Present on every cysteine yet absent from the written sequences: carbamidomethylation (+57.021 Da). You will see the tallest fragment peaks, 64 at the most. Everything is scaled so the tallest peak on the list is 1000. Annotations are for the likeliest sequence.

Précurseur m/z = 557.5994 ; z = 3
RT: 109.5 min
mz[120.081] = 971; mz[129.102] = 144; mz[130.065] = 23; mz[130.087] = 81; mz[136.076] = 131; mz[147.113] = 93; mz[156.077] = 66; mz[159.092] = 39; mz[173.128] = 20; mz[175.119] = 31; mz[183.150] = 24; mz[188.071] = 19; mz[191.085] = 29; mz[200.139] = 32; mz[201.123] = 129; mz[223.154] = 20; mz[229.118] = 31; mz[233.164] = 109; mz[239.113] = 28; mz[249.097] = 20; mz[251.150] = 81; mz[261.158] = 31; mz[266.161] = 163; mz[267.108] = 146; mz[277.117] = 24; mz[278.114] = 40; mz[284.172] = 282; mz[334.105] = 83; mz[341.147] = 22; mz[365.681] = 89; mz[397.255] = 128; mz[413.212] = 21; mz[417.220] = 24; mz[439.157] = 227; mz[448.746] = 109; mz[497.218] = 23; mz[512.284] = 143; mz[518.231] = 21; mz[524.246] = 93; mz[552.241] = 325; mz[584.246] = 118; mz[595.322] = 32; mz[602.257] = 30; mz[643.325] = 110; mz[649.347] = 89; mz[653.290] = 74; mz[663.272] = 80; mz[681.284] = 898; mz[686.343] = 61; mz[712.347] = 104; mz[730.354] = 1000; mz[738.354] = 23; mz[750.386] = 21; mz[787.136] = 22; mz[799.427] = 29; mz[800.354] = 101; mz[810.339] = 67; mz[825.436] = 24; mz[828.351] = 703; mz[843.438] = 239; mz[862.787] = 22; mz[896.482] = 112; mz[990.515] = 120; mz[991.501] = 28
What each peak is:
- y1 +K, 147.113
- y2 +H, 284.172
- y3 +L, 397.255
- y4 +D, 512.284
- y5 +M, 643.325
- y6 +S, 730.354
- y6 2+, 365.681
- y7 +I, 843.438
- y8 +F, 990.515
- b2 +HE, 267.108
- b4 +GD, 439.157
- b5 +L, 552.241
- b6 +E, 681.284
- b6 2+, 341.147
- b7 +F, 828.351
- y1-H2O, 129.102
- y1-NH3, 130.087
- y2-H2O, 266.161
- y6-H2O, 712.347
- y7-H2O, 825.436
- b2-H2O, 249.097
- b6-H2O, 663.272
- b7-H2O, 810.339
- a2, 239.113
- a5, 524.246
- a6, 653.290
- a7, 800.354
- internal IS-CO, 173.128
- internal IS, 201.123
- internal LH-CO, 223.154
- internal DL, 229.118
- internal FI-CO, 233.164
- internal LH, 251.150
- internal FI, 261.158
- internal EF, 277.117
- internal SMD, 334.105
- internal MDLH, 497.218
- imm. F, 120.081
Ranking:
- HEGDLEFISMDLHK (confidence 99%)
Elemental formula: C73H111N19O24S
Monoisotopic mass: 1669.7770 Da
Precursor mass error: -0.4 ppm
Explained intensity: 85%
Cleavages seen: 11 of 13
Source protein: Serine/threonine-protein kinase VRK3 (VRK3, Q8IV63)
Position in protein: 350-363
Residues the ladder does not order: H1-E2, G3-D4

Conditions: Sample organism: Homo sapiens. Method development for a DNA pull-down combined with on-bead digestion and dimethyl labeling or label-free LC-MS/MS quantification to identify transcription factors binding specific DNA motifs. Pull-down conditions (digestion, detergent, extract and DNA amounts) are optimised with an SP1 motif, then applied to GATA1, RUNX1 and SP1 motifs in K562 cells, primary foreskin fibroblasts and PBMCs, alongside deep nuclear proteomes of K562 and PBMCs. Conditions of this sample: material: peripheral blood mononuclear cell nuclear extract; treatment: none (nuclear proteome); extract: nuclear extract, FASP digest; method: label-free, SAX fractionation; fraction: SAX pH 4. Peptides were fragmented with HCD.